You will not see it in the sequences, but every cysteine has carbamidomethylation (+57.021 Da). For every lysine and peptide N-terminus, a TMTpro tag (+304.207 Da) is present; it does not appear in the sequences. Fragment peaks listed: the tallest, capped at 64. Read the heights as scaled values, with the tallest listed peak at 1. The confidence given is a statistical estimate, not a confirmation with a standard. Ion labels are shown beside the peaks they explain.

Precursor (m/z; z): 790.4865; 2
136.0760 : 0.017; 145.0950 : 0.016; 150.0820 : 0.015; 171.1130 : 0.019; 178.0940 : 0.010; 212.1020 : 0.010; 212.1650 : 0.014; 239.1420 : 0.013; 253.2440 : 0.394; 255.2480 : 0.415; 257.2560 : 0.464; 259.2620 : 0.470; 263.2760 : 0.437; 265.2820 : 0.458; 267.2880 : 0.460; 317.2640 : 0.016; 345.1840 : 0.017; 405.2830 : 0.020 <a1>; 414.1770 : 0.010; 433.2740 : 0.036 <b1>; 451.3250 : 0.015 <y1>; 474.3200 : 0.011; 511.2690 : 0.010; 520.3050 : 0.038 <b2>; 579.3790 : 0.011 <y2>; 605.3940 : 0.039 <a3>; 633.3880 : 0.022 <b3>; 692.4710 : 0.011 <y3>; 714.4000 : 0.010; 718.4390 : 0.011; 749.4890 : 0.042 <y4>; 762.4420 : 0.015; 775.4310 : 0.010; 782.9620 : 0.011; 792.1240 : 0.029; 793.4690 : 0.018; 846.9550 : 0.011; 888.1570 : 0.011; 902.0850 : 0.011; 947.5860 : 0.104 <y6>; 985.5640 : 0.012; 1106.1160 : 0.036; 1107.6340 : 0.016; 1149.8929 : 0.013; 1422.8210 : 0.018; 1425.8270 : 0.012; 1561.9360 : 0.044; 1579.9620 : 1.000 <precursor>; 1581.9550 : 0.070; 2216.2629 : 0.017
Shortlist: {"QSLPTGLQK": "good"}
Modifications: only the fixed ones | Cleavages seen: 7 of 8 | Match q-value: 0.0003 | Measured neutral mass: 1578.958 Da | Stretches of unproven order: P4-T5

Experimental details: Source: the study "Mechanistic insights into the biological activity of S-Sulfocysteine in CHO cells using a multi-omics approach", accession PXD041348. The origin of the sample is Cricetulus griseus. Sample conditions: run type: fraction series; strain: CHO-K1 GS; material: cells; extract: tryptic peptides, high pH reversed-phase fraction; fraction: fraction 4. The sample was digested using trypsin. Acquisition instrument: timsTOF Pro.